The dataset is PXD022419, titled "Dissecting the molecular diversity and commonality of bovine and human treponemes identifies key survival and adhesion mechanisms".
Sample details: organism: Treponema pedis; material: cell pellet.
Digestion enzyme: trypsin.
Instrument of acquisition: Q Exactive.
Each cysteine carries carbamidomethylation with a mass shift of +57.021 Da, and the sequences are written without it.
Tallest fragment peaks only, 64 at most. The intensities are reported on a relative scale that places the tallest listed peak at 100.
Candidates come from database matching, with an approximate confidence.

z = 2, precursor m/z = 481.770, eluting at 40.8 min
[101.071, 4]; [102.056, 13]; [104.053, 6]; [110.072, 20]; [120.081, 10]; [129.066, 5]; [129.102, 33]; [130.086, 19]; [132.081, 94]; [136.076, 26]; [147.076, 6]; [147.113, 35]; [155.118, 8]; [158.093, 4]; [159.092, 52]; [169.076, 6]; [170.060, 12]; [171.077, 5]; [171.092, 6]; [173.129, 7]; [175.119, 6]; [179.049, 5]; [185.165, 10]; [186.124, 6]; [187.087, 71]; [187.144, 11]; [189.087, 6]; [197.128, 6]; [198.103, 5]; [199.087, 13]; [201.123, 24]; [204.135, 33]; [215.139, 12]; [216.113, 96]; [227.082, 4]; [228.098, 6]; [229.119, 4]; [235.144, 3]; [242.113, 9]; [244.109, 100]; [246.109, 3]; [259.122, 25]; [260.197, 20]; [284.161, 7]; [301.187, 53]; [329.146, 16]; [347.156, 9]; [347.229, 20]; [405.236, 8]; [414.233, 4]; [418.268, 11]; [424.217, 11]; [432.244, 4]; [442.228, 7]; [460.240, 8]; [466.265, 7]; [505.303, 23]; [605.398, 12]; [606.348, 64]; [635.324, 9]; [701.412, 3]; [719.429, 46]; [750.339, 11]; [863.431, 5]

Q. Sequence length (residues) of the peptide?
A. The peptide has 9 residues.

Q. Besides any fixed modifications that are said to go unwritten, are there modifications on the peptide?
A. No, nothing to report.

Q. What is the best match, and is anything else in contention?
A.
  GWITSASLK (confidence 99%)

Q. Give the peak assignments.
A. 244.109: b2, 216.113: a2, 606.348: y6, 159.092: imm W, 719.429: y7, 147.113: y1, 129.102: y1-H2O, 201.123: y4-NH3++, 505.303: y5, 347.229: y3, 260.197: y2, 130.086: y1-NH3, 215.139: internal-IT, 418.268: y4, 187.144: internal-IT-CO, 347.156: internal-TSAS, 189.087: internal-TS, 197.128: internal-IT-H2O, 228.098: internal-SAS-H2O, 171.077: internal-TS-H2O, 246.109: internal-SAS, 701.412: y7-H2O

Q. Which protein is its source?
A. Lipoprotein (TPE_0459, S5ZSA3, Treponema pedis), residues 343 to 351.